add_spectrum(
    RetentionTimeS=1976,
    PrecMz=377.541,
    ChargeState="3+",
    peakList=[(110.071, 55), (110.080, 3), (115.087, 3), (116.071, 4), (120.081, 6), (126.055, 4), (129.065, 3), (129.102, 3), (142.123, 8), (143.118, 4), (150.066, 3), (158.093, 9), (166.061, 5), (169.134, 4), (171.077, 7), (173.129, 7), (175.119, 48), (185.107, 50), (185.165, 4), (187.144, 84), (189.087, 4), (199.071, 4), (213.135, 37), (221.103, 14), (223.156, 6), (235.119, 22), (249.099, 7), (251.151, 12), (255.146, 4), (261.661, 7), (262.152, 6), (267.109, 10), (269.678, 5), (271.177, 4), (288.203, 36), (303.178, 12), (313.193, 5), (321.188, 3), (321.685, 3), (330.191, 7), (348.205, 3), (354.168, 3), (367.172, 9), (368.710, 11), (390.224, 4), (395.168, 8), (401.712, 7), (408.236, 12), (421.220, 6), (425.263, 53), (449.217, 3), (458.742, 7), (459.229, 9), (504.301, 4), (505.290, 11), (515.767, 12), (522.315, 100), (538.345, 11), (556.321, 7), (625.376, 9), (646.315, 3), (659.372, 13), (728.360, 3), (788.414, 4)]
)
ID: TIGAEHPHLR [99%]
Mods: none
Calculated mass: 1129.5992 Da
Explained intensity: 67%
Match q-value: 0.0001
Protein: Phthioceranic/hydroxyphthioceranic acid synthase (pks2, P9WQE9)
Taxon: Mycobacterium tuberculosis
Observed mass: 1129.601 Da
Residues whose order the peaks leave open: T1-I2, G3-A4
Peak annotations:
175.119: y1
288.203: y2
425.263: y3
213.135: y3^2
522.315: y4
261.661: y4^2
659.372: y5
330.191: y5^2
788.414: y6
458.742: y8^2
158.093: y1-17
271.177: y2-17
408.236: y3-17
504.301: y4-18
505.290: y4-17
187.144: a2
129.065: internal-GA
223.156: internal-HL-28
235.119: internal-HP
249.099: internal-EH-18
251.151: internal-HL
267.109: internal-EH
348.205: internal-PHL
395.168: internal-GAEH
110.071: immonium H

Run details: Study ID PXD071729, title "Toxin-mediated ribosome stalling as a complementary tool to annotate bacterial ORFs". Derived from Mycobacterium tuberculosis H37Rv. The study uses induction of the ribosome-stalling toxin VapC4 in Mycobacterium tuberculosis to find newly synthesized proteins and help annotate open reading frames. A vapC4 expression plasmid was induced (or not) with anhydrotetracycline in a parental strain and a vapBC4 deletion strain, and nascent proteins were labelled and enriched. Proteolysis: trypsin. These spectra were measured on Orbitrap Eclipse.